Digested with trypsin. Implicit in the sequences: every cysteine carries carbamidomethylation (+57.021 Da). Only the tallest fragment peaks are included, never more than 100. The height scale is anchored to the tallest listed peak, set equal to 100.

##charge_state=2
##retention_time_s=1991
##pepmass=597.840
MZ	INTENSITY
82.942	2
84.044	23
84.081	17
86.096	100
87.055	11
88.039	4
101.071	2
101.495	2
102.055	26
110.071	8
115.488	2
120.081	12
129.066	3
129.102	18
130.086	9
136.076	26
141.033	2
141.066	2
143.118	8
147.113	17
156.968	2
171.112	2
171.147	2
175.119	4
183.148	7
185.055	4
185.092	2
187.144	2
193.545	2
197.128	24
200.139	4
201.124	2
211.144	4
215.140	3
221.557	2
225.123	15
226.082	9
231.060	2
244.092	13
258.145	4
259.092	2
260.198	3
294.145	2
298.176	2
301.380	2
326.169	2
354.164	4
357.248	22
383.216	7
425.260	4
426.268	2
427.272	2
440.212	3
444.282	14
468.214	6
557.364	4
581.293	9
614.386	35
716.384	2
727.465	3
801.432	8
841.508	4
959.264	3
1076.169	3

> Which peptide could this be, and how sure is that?
(-17.03)-QLENLGLSPIK - 99%

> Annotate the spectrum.
84.044,a1
84.081,imm. K-NH3
86.096,imm. L/I
87.055,imm. N
101.071,imm. Q
102.055,imm. E
129.102,y1-H2O
130.086,y1-NH3
143.118,int(LG-CO)
147.113,y1
171.112,int(LG)
183.148,int(PI-CO)
185.092,int(SP)
197.128,a2
201.124,int(LS)
211.144,int(PI)
225.123,b2
226.082,int(EN-H2O)
244.092,int(EN)
258.145,int(GLS)
260.198,y2
298.176,int(LSP)
326.169,a3
354.164,b3
357.248,y3
426.268,y4-H2O
440.212,a4
444.282,y4
468.214,b4
557.364,y5
581.293,b5
614.386,y6
727.465,y7
841.508,y8